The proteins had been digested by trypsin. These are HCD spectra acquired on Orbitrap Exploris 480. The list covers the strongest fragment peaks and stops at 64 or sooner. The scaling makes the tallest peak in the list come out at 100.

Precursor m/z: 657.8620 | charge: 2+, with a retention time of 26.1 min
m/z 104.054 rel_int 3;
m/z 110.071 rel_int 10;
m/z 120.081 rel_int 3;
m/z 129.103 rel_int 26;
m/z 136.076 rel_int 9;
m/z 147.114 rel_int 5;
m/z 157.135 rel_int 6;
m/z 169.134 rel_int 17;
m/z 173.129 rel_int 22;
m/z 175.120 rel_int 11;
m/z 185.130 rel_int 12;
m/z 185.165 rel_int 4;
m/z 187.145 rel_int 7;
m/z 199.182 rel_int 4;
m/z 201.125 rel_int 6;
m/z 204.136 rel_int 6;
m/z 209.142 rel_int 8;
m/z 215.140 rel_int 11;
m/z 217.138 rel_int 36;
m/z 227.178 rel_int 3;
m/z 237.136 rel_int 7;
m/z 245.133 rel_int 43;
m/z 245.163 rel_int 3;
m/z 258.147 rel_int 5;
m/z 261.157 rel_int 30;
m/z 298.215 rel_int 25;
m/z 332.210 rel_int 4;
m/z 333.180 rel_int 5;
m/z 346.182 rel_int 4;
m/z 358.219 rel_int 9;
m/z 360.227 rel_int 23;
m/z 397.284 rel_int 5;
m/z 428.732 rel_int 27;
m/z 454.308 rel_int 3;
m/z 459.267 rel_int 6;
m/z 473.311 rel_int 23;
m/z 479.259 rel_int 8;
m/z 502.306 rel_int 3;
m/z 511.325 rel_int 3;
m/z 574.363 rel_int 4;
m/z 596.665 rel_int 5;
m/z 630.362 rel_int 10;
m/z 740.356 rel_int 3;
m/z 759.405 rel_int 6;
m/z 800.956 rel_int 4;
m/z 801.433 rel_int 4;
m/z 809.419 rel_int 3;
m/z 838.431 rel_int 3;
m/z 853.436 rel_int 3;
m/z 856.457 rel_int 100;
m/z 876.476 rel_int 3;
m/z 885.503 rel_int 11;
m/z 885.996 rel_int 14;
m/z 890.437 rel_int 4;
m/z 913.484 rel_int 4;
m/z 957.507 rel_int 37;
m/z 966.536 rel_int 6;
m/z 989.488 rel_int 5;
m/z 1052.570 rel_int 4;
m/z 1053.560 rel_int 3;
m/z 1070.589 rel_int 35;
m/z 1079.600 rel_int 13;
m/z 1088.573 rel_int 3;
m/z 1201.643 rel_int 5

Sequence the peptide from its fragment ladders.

Precursor m/z 657.8620, charge 2+, neutral mass 1313.709 Da.

y series, reading in from the C-terminus, initial value water plus a proton (19.018):
y1 175.120: +156.102 = R
y ion 502.306: +327.186 = a gap that this step does not resolve
y ion 630.362: +128.056 = Q
y ion 759.405: +129.043 = E
y ion 856.457: +97.052 = P
y ion 957.507: +101.050 = T
y ion 1070.589: +113.082 = L/I
y ion 1201.643: +131.054 = M
Going from the last y ion to the whole peptide (MH+): 113.07 = L/I

Beginning at a proton (1.007), read the b ions from the N-terminus:
b2 245.133: +244.126 = maybe F + P, or L/I + M; order not shown
b3 358.219: +113.086 = L/I
b4 459.267: +101.048 = T

Putting the steps together: LMLTPEQ[gap 327.186]R. This is not a full sequence. Leu and Ile weigh the same, so both are written L.

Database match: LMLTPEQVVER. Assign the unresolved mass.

327.186 = VVE (calculated 327.179)
Calculated mass 1313.701 Da; observed 1313.709 Da.

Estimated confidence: firm, 99%
Fragment assignments:
- y7, 856.457
- b2, 245.133
- y8, 957.507
- a2, 217.138
- y9, 1070.589
- y7^2+, 428.732
- internal-LT, 215.140
- y1, 175.120
- y5, 630.362
- b3, 358.219
- y8^2+, 479.259
- internal-LT-28, 187.145
- b4, 459.267
- y6, 759.405
- y10, 1201.643
- internal-MLT, 346.182
- y9-18, 1052.570
- y4, 502.306
- imm. M, 104.054
- y9-17, 1053.560